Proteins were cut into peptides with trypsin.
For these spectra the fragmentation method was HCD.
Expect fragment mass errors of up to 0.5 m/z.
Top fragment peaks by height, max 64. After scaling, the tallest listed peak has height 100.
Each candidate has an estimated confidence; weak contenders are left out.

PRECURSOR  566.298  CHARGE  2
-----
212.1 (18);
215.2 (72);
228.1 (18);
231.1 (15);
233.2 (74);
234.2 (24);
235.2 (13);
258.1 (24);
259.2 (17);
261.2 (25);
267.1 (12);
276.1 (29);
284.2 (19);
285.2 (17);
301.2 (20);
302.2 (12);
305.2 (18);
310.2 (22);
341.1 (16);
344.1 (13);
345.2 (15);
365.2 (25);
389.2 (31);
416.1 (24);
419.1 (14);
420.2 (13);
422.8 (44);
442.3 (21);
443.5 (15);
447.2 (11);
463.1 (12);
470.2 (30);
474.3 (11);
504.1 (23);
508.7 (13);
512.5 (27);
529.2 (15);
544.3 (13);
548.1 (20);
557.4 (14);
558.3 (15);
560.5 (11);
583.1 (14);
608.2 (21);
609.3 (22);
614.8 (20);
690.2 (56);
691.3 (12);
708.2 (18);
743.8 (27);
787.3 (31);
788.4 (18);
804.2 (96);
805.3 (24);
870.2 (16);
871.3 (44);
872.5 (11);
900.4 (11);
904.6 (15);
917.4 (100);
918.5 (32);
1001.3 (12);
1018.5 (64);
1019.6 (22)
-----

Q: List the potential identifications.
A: ITLNGEDIEK (99%)

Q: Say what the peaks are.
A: 215.2: b2, 276.1: y2, 310.2: b3-H2O, 389.2: y3, 442.3: b4, 504.1: y4, 557.4: precursor-H2O 2+, 690.2: y6, 691.3: y6 M+1, 804.2: y7, 805.3: y7 M+1, 900.4: y8-NH3, 917.4: y8, 918.5: y8 M+1, 1018.5: y9, 1019.6: y9 M+1

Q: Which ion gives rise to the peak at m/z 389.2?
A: The peak at m/z 389.2 is the ion y3, which here means the last 3 residues (IEK), charge 1+.

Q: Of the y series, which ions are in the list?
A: y2, y3, y4, y6, y7, y8 and y9.